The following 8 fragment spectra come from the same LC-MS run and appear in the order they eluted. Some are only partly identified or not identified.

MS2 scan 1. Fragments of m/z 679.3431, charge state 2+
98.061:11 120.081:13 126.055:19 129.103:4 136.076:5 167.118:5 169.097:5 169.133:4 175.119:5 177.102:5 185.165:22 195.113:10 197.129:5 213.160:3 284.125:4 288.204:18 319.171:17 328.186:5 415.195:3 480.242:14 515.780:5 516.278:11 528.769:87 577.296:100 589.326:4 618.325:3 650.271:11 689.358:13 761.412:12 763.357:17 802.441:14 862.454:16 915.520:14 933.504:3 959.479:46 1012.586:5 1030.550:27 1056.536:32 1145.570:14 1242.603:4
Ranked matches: {"GFPPPVLSEDGSR": "99%"}
Formula: C60H92N16O20 | Calculated mass: 1356.6674 Da | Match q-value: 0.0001
Marked peaks: 175.119 -> y1 +R | 319.171 -> y3 +GS | 650.271 -> y6 +SED | 763.357 -> y7 +L | 959.479 -> y9 +PV | 480.242 -> y9 2+ | 1056.536 -> y10 +P | 528.769 -> y10 2+ | 577.296 -> y11 2+ +P | 177.102 -> a2 | 167.118 -> PP-CO internal | 169.133 -> PV-CO internal | 195.113 -> PP internal | 197.129 -> PV internal | 120.081 -> Imm-F
Apparently also in the isolation window: VIDPATATSVDLR/2 at m/z 679.37, with 213.160 -> b2 | 288.204 -> y2 | 328.186 -> b3 | 589.326 -> y5 | 761.412 -> y7 | 933.504 -> y9 | 1030.550 -> y10

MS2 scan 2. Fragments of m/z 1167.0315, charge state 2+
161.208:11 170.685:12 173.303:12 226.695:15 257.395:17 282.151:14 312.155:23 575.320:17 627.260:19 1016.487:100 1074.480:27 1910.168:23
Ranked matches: {"ETVKFM[Oxidation]YTDWADRDSPEAR": "60%"}
Marked peaks: 1016.487 -> b8 | 312.155 -> b3-H2O

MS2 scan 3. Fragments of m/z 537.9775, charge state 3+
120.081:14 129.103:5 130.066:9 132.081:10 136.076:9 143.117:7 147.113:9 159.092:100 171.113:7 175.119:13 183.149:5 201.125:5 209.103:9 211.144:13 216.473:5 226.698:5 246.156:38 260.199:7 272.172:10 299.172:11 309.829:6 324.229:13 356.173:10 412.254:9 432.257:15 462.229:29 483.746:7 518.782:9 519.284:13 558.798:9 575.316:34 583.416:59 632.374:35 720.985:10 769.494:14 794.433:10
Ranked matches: {"VAQLDTSQWPLLLK": "99%"}
Formula: C75H122N18O21 | Calculated mass: 1610.9032 Da | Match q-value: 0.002
Marked peaks: 147.113 -> y1 +K | 260.199 -> y2 +L | 583.416 -> y5 +PLL | 769.494 -> y6 +W | 171.113 -> b2 +VA | 299.172 -> b3 +Q | 412.254 -> b4 +L | 129.103 -> y1-H2O | 143.117 -> a2 | 324.229 -> PLL internal | 159.092 -> Imm-W

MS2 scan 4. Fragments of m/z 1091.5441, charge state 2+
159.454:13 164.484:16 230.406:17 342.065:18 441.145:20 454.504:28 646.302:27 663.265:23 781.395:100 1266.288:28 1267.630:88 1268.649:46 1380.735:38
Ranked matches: {"ELMGEEILGASLSAPLTC[Carbamidomethyl]YK": "60%"}
Marked peaks: 781.395 -> y6 | 1267.630 -> y12 | 1380.735 -> y13 +L

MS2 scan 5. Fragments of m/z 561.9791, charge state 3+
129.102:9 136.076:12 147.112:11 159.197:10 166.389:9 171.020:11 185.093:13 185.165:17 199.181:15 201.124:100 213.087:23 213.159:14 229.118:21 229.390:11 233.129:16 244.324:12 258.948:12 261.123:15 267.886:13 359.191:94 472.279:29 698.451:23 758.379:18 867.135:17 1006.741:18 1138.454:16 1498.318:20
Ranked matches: {"DLPDPYVSVLLLPDK": "90%"}
Formula: C79H126N16O24 | Calculated mass: 1682.9131 Da | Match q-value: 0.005
Marked peaks: 147.112 -> y1 +K | 359.191 -> y3 +PD | 472.279 -> y4 +L | 698.451 -> y6 +LL | 229.118 -> b2 +DL | 129.102 -> y1-H2O | 201.124 -> a2 | 185.093 -> PD-CO internal | 185.165 -> VL-CO internal | 213.087 -> PD internal | 213.159 -> VL internal | 233.129 -> PY-CO internal | 261.123 -> PY internal | 136.076 -> Imm-Y

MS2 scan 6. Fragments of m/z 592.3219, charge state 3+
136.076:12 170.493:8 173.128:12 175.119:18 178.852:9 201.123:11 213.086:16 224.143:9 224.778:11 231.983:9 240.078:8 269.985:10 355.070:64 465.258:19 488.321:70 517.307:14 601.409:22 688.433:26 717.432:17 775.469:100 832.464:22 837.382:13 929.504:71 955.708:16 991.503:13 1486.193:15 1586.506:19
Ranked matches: {"LDEESLAELSSLSILR": "90%"}
Formula: C76H131N19O29 | Calculated mass: 1773.9360 Da | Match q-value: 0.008
Marked peaks: 175.119 -> y1 +R | 488.321 -> y4 +SIL | 601.409 -> y5 +L | 688.433 -> y6 +S | 775.469 -> y7 +S | 201.123 -> a2

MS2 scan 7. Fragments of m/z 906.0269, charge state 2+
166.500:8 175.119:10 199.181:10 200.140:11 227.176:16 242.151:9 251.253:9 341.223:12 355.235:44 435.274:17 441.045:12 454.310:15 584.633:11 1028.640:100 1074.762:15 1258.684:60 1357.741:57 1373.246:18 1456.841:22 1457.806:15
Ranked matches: {"LLQVVDDPQALAIFLR": "90%"}
Formula: C84H139N21O23 | Calculated mass: 1810.0353 Da | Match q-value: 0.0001
Marked peaks: 175.119 -> y1 +R | 435.274 -> y3 +FL | 1028.640 -> y9 | 1258.684 -> y11 +DD | 1357.741 -> y12 +V | 1456.841 -> y13 +V | 227.176 -> b2 +LL | 355.235 -> b3 +Q | 454.310 -> b4 +V | 199.181 -> a2 | 242.151 -> LQ internal

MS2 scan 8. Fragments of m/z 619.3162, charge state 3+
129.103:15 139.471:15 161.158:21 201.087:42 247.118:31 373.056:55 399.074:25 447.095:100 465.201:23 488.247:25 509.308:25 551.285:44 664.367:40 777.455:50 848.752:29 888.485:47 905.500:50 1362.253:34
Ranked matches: {"AESMFTNAVQILEQFK": "90%"}
Formula: C83H130N20O26S | Calculated mass: 1854.9186 Da | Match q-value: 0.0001
Marked peaks: 551.285 -> y4 | 664.367 -> y5 +L | 777.455 -> y6 +I | 905.500 -> y7 +Q | 201.087 -> b2 +AE | 129.103 -> y1-H2O | 888.485 -> y7-NH3

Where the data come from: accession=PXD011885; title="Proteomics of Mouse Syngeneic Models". Source species: Mus musculus. Ten commonly used mouse syngeneic tumor models were characterised by proteomics, alongside genomics and transcriptomics, to compare them with human tumors for immuno-oncology model selection. Cells grown in vitro and tumors grown in immunocompetent strain-matched mice were split into membrane-enriched and soluble fractions. These runs are membrane fractions, one per model. Experimental condition: strain: 4T1; tumor type: breast cancer; extract: membrane-enriched fraction. Proteins were proteolysed with trypsin. Acquisition: HCD on Q Exactive.